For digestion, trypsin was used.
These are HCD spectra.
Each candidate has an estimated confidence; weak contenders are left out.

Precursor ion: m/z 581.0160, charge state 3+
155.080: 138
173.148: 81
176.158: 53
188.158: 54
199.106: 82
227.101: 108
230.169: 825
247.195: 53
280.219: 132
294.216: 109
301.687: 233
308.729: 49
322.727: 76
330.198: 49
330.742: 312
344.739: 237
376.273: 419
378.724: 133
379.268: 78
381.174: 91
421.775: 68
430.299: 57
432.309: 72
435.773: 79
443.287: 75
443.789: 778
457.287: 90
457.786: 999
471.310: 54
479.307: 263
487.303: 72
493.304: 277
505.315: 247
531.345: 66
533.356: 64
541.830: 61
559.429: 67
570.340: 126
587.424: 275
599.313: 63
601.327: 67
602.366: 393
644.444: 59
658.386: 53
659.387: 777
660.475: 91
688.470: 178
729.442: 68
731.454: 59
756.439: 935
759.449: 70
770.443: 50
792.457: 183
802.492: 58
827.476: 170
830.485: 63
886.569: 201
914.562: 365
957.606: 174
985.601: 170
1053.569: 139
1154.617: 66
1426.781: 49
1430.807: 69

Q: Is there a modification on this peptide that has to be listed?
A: Affirmative: a TMT 6/10/11-plex tag on the N-terminus, a TMT 6/10/11-plex tag on K1 and a TMT 6/10/11-plex tag on K10.

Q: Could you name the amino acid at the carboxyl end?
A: The residue is lysine (K).

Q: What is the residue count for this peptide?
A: The peptide is 10 residues long.

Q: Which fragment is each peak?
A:
| m/z | ion |
|---|---|
| 376.27 | y1 |
| 505.32 | y2 |
| 602.37 | y3 |
| 301.69 | y3++ |
| 659.39 | y4 |
| 330.20 | y4++ |
| 756.44 | y5 |
| 378.72 | y5++ |
| 827.48 | y6 |
| 1053.57 | y8 |
| 1154.62 | y9 |
| 587.42 | b1 |
| 294.22 | b1++ |
| 688.47 | b2 |
| 344.74 | b2++ |
| 914.56 | b4 |
| 457.79 | b4++ |
| 985.60 | b5 |
| 493.30 | b5++ |
| 541.83 | b6++ |
| 570.34 | b7++ |
| 487.30 | y2-H2O |
| 559.43 | a1 |
| 660.48 | a2 |
| 886.57 | a4 |
| 957.61 | a5 |
| 155.08 | int PG |
| 199.11 | int TP |
| 227.10 | int PE |
| 381.17 | int PGPE |
| 230.17 | cleaved tag |

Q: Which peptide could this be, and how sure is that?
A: [TMT6plex]-K[TMT6plex]TPEAPGPEK[TMT6plex]
Match probability: 99%

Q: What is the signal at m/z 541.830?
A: The signal at m/z 541.830 is annotated b6++: the first 6 residues (KTPEAP), charge 2+.